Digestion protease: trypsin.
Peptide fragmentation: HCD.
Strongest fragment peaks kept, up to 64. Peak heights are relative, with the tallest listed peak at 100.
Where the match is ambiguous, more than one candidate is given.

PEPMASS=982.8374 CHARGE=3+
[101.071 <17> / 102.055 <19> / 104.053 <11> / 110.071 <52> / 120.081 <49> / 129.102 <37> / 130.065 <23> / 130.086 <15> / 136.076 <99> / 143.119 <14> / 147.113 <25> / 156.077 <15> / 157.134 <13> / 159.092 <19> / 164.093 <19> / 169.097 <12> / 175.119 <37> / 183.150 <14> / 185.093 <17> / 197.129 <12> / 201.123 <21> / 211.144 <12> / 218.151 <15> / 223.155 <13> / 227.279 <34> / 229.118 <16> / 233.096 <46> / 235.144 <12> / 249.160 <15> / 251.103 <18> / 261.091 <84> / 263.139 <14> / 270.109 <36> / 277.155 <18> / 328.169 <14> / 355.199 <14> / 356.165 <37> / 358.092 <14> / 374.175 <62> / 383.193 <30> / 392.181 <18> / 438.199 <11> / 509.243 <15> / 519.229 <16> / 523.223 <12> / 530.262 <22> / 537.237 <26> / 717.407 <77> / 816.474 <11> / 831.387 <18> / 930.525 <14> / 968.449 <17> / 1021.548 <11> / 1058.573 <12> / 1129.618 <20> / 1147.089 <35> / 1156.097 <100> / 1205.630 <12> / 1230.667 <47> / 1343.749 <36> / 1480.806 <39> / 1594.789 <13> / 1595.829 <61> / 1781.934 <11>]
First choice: EMIYVPGDLFSVN[Deamidated]HLTAQNVPNLFAR (very strong, 98%)
Molecular formula: C134H204N34O39S
Mass error: +5.4 ppm
Matched intensity: 74%
Backbone bonds with an ion: 16 of 25
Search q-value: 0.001
Annotation: y21(2+) at 1156.097 | imm. Y at 136.076 | b2 at 261.091 | y6 at 717.407 | b3 at 374.175 | y14 at 1595.829 | imm. H at 110.071 | imm. F at 120.081 | y11 at 1230.667 | a2 at 233.096 | y13 at 1480.806 | y1 at 175.119 | b3-H2O at 356.165 | internal PGD at 270.109 | y12 at 1343.749 | y21-H2O(2+) at 1147.089 | internal PGDL at 383.193 | b4 at 537.237 | internal PGDLF at 530.262 | internal DL-CO at 201.123 | y10 at 1129.618 | a1 at 102.055 | internal IY at 277.155 | imm. Q at 101.071 | b4-H2O at 519.229 | internal DL at 229.118 | internal IY-CO at 249.160 | a4 at 509.243 | y8 at 930.525 | internal YV at 263.139 | internal YV-CO at 235.144 | y22(2+) at 1205.630 | y9 at 1058.573 | internal VP at 197.129 | y18(2+) at 1021.548 | y7 at 816.474 | y16 at 1781.934 | imm. M at 104.053